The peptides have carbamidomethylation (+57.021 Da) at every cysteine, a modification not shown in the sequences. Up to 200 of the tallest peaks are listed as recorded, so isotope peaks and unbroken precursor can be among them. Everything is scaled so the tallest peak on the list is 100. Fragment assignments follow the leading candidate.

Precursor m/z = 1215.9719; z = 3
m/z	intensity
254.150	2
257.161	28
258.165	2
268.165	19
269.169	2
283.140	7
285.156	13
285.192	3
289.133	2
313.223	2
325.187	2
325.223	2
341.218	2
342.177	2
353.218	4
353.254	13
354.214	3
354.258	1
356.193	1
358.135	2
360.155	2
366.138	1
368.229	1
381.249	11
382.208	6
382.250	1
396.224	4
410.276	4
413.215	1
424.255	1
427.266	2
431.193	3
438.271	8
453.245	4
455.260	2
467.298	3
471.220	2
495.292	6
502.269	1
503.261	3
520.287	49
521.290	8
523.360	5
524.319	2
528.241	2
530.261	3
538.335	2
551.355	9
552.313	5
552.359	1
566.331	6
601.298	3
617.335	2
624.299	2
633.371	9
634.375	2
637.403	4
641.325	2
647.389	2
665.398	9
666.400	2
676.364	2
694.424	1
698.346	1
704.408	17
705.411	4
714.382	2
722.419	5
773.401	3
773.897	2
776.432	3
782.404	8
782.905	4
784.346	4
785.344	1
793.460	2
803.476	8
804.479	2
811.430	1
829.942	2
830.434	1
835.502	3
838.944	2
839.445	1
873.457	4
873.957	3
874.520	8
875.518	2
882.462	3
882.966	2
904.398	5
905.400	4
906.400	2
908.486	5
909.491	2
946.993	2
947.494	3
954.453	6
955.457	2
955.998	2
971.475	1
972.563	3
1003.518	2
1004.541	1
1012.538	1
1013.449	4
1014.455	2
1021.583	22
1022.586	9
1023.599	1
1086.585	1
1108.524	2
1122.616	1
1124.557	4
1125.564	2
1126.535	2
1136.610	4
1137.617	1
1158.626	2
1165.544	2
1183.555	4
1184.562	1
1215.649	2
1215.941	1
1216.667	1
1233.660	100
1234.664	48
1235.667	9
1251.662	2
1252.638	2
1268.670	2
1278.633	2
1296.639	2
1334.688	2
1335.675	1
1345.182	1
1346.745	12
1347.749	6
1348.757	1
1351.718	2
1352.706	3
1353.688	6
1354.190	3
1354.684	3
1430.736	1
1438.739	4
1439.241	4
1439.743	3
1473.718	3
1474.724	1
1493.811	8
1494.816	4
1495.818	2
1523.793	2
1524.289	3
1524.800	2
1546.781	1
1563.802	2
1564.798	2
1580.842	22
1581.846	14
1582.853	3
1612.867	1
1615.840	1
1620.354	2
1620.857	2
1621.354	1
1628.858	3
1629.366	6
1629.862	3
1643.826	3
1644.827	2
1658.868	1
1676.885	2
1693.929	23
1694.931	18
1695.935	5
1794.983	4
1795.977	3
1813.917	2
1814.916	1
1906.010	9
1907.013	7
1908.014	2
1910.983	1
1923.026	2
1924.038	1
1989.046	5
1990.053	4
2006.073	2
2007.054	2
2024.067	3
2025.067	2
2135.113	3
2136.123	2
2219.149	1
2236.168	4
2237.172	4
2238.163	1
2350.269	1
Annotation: none made
Rank 1: none found

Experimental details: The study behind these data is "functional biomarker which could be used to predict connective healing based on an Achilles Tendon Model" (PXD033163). Sample source (organism): Homo sapiens. Recorded for this sample: material: Achilles tendon biopsy; clinical group: acute Achilles tendon rupture; method: C18 nanoLC, Q Exactive HF, data-dependent HCD. Digestion: trypsin. Fragmentation by HCD.